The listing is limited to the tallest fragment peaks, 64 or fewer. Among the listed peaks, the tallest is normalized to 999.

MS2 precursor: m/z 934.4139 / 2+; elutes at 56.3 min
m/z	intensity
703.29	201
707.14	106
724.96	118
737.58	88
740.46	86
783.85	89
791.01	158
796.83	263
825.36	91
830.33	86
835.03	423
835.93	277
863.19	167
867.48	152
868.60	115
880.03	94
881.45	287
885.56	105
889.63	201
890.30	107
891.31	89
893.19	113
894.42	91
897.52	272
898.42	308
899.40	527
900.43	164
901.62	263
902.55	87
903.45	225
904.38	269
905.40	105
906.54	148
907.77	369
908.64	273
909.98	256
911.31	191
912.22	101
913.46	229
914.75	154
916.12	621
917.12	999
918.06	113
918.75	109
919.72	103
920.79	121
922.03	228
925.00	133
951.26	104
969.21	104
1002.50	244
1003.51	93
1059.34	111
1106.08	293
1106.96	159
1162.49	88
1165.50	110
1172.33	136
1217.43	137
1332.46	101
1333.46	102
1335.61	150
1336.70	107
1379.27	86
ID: LC(+57.02)DFN(+0.98)GTC(+57.02)PVNVDDLK
P(correct): 0.75
Other contenders: -
Neutral mass: 1866.813 Da
Explained peaks:
703.29 → y6
899.40 → y8
1059.34 → y9
1217.43 → y11
1332.46 → y12
740.46 → y13^2
969.21 → b8
1165.50 → b10
951.26 → b8-H2O
900.43 → y8 13C
1333.46 → y12 13C

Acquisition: Cleavage enzyme: trypsin. The fragments were produced by CID. Fragment masses are of low resolution, good to about 0.5 m/z.